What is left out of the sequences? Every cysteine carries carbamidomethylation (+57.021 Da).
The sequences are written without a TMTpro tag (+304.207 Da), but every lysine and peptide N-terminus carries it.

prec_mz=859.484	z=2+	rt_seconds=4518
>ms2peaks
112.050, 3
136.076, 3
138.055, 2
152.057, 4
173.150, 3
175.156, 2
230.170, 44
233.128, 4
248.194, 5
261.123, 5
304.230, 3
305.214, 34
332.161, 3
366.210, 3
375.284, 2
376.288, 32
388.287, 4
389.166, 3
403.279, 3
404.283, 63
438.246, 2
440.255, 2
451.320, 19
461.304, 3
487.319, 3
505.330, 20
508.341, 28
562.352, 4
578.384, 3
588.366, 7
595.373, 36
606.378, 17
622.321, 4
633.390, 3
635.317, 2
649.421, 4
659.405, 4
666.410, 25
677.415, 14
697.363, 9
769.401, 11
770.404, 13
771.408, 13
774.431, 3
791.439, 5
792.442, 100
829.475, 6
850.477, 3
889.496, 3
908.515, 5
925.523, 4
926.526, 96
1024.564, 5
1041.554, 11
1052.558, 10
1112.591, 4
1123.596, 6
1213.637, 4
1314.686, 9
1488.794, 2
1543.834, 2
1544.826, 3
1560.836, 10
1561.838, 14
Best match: VTTADPYASGK (99%)
Mods: only the fixed ones | Elemental formula: C64[13C]14H126N14[15N]4O24 | Theoretical neutral mass: 1716.9543 Da | Matched intensity: 76% | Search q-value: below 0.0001 | From protein: Large ribosomal subunit protein bL19m (MRPL19, P49406) | Stretches of unproven order: none
Matched peaks:
451.32,y1
508.34,y2
595.37,y3
666.41,y4
829.48,y5
926.53,y6
1041.55,y7
1112.59,y8
1213.64,y9
1314.69,y10
404.28,b1
505.33,b2
606.38,b3
677.42,b4
792.44,b5
889.50,b6
1052.56,b7
1123.60,b8
908.52,y6-H2O
487.32,b2-H2O
588.37,b3-H2O
659.41,b4-H2O
774.43,b5-H2O
376.29,a1
578.38,a3
649.42,a4
1024.56,a7
850.48,parent-H2O^2
233.13,int. PY-CO
261.12,int. PY
332.16,int. PYA
389.17,int. TTAD
136.08,imm(Y)
305.21,intact tag

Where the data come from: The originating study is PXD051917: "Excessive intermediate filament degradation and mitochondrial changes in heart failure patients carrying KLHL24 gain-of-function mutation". Species sampled: Homo sapiens. The digest was prepared with trypsin. Run on Orbitrap Exploris 480, fragmented with HCD.